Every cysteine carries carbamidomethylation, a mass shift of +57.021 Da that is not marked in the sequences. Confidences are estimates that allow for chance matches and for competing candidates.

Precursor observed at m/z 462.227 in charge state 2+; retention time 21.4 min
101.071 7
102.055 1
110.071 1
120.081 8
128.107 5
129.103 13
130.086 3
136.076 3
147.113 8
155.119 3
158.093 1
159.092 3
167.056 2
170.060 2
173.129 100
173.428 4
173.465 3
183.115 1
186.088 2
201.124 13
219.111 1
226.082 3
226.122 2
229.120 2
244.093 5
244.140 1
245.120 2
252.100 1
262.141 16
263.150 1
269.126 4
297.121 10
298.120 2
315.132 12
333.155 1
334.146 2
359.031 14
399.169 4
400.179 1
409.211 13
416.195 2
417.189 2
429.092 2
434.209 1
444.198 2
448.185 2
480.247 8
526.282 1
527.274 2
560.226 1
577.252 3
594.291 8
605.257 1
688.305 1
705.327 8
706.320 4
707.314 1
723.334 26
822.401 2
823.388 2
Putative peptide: TVENAFDK, 99%
Backbone bonds with an ion: 7 of 7
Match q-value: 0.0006
Protein match: Outer membrane autotransporter barrel domain protein (HMPREF0397_1639, D5REK4)
Position in protein: 3154-3161
Organism: Fusobacterium nucleatum
Measured neutral mass: 922.439 Da
Order not fixed by the main ion series: none
Ion assignments:
imm E: 102.055
imm F: 120.081
y1-H2O: 129.103
y1-NH3: 130.086
y1: 147.113
int. NA-CO: 158.093
a2: 173.129
b2-H2O: 183.115
int. NA: 186.088
b2: 201.124
int. EN-H2O: 226.082
int. VE: 229.120
int. EN: 244.093
y2: 262.141
int. ENA-H2O: 297.121
int. ENA: 315.132
int. NAF: 333.155
y3: 409.211
int. NAFD: 448.185
y4: 480.247
y5: 594.291
y6-H2O: 705.327
y6: 723.334
y7: 822.401

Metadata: The analysed material came from Fusobacterium nucleatum subsp. nucleatum ATCC 23726. Peptides were produced with trypsin as the protease. Measured on Orbitrap Fusion (HCD).